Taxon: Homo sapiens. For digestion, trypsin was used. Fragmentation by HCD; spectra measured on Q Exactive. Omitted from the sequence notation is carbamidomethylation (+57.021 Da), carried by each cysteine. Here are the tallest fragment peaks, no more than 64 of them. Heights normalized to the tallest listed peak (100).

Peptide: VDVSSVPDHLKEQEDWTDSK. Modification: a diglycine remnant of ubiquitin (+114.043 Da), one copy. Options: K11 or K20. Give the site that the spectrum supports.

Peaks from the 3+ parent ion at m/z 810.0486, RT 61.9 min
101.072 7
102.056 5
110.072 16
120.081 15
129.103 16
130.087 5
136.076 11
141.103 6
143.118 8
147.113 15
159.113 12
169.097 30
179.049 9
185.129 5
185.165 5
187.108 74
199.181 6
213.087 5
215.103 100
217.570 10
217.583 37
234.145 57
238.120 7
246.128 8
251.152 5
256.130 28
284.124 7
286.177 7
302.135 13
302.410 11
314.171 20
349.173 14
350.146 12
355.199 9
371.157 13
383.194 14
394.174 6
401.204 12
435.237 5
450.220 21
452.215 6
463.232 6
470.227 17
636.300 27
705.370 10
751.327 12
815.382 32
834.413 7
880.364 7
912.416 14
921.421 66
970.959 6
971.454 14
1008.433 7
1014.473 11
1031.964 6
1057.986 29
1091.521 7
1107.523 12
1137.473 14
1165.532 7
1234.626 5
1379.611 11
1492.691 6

K11 fits y2 at 234.145, y4 at 450.220 and y5 at 636.300; the alternative, K20, fails to. Answer: K11 (VDVSSVPDHLK[+114.0429]EQEDWTDSK).

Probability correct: 0.99
Ion assignments: y1 at 147.11 | y2 at 234.15 | y3 at 349.17 | y4 at 450.22 | y5 at 636.30 | y6 at 751.33 | y7 at 880.36 | y8 at 1008.43 | y9 at 1137.47 | y10 at 1379.61 | y11 at 1492.69 | y12²⁺ at 815.38 | y14²⁺ at 921.42 | y15²⁺ at 970.96 | y16²⁺ at 1014.47 | y17²⁺ at 1057.99 | y18²⁺ at 1107.52 | b2 at 215.10 | b3 at 314.17 | b4 at 401.20 | y1-H2O at 129.10 | y1-NH3 at 130.09 | y14-H2O²⁺ at 912.42 | b4-H2O at 383.19 | b5-H2O at 470.23 | a2 at 187.11 | a3 at 286.18 | int(PD) at 213.09 | int(HL) at 251.15 | int(DVS-H2O) at 284.12 | int(DVS) at 302.14 | int(PDH) at 350.15 | int(PDHL) at 463.23 | int(PDHLK[+114.0429]) at 705.37 | int(PDHLK[+114.0429]E) at 834.41 | Imm-Q at 101.07 | Imm-E at 102.06 | Imm-H at 110.07